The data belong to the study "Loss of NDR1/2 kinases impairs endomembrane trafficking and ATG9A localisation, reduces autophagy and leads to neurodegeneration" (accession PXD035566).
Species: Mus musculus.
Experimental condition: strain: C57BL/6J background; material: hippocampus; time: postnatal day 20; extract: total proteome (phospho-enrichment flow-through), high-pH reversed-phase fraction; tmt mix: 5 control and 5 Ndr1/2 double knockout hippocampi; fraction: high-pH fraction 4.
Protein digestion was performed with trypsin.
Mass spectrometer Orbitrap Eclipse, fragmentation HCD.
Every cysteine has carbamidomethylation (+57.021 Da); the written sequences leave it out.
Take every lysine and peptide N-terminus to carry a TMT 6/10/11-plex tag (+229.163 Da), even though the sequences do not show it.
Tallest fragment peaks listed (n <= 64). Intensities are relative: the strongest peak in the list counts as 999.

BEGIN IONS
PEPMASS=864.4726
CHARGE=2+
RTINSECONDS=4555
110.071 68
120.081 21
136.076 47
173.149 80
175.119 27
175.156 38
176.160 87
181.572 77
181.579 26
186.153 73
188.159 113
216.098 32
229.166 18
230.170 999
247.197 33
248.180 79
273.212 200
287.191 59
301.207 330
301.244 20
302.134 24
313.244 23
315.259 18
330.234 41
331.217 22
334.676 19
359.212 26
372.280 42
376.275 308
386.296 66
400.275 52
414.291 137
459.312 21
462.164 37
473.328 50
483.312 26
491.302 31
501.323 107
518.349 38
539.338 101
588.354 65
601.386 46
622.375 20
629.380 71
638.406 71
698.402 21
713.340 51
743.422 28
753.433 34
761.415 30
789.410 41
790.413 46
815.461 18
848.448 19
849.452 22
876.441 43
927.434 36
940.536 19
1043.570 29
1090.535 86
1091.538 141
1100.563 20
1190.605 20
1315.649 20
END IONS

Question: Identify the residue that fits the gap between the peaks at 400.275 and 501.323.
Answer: A difference of 101.048 is observed; it matches threonine (T), residue mass 101.048.

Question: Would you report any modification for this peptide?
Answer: Yes. Mods: oxidation on M10.

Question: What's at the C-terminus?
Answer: Lysine, written K.

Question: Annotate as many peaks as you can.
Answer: y1+ +K at 376.275, b1+ +G at 287.191, b2+ +I at 400.275, b3+ +T at 501.323, b4+ +Q at 629.380, b5+ +N at 743.422, y2-CH4SO+ at 459.312, y3-CH4SO+ at 622.375, b3-H2O+ at 483.312, a2+ at 372.280, a3+ at 473.328, a4+ at 601.386, immonium Y at 136.076, cleaved tag at 230.170

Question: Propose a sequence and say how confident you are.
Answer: {"GITQNALDYM(ox)K": "very strong, 98%"}

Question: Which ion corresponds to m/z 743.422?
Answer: That's b5+ at m/z 743.422, in other words the first 5 residues (GITQN), charge 1+.

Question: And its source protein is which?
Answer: E3 ubiquitin-protein ligase UBR4 (Ubr4, A2AN08), residues 4683 to 4693.

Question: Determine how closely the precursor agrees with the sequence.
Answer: From the calculated m/z, 864.4738, an error of -1.3 ppm follows.

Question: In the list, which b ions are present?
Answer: b1, b2, b3, b4 and b5.